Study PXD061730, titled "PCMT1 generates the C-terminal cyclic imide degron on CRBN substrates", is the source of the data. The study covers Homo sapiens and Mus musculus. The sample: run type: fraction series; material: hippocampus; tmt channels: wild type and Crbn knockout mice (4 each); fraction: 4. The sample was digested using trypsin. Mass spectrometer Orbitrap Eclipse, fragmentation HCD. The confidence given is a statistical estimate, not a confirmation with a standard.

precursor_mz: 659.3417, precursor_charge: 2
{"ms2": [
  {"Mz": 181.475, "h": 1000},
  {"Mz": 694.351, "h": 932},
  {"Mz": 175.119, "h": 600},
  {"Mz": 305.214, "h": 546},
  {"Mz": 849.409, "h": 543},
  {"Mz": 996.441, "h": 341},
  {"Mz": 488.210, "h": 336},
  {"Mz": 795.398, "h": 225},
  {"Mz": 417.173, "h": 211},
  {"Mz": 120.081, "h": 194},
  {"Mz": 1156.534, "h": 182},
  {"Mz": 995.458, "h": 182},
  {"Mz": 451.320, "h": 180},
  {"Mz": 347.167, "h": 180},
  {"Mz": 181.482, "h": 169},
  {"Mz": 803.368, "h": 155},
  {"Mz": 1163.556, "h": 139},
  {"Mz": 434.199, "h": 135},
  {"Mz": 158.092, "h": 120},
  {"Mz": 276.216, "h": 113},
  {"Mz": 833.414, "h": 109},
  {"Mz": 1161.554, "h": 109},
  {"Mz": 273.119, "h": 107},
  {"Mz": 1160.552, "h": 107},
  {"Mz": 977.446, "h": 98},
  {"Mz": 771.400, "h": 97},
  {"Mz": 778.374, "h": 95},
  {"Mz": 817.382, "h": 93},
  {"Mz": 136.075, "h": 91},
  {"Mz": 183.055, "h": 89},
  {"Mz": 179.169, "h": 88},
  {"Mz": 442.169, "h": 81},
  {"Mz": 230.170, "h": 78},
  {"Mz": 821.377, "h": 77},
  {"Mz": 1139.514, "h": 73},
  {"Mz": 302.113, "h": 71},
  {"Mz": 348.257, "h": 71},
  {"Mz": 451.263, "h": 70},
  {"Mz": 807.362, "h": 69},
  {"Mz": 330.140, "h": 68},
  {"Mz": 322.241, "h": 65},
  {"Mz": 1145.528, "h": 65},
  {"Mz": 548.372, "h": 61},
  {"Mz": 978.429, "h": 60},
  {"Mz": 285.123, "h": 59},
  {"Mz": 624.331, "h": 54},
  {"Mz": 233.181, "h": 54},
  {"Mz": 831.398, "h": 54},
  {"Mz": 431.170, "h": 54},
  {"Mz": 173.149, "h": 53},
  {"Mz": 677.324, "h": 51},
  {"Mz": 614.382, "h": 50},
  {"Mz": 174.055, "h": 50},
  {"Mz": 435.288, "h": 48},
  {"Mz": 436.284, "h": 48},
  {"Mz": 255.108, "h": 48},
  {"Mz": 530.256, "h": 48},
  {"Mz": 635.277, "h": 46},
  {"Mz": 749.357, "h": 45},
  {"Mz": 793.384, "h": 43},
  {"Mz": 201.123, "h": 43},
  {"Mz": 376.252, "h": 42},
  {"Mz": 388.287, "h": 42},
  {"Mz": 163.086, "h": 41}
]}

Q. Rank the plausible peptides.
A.
- (+304.21)-W(+31.99)TFLSGDR [90%]

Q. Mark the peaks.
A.
immonium F 120.081
y1-NH3 158.092
y1 175.119
y2-NH3 273.119
whole tag 305.214
y3-NH3 330.140
y3 347.167
y4-NH3 417.173
y4 434.199
y5-NH3 530.256
b2 624.331
y6-NH3 677.324
y6 694.351
b3 771.400
y7-NH3 778.374
y7 795.398

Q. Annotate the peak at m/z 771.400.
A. That's b3 at m/z 771.400, in other words the first 3 residues (WTF), charge 1+.